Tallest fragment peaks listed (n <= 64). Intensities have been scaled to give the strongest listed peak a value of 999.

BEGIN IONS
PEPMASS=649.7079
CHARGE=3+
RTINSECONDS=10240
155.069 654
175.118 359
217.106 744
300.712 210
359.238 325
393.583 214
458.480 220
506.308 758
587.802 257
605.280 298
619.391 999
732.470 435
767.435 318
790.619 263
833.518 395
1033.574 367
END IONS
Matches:
- AALNALNVFAETLLFLAR | 0.90
Elemental formula: C91H147N23O24
Monoisotopic mass: 1946.0989 Da
Bond coverage: 7 of 17
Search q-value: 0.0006
Order not shown by the fragments: A1-V8, F9-E11, L16-A17
Labelled peaks: 175.118 [y1+], 359.238 [y3+], 506.308 [y4+], 619.391 [y5+], 732.470 [y6+], 767.435 [b8+], 833.518 [y7+]

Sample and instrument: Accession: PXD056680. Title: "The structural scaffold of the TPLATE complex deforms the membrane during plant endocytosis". Taxonomy: Arabidopsis thaliana. The study determines the structure and flexibility of the plant TPLATE endocytic complex by integrative structural approaches including crosslinking mass spectrometry. Cleaved with trypsin.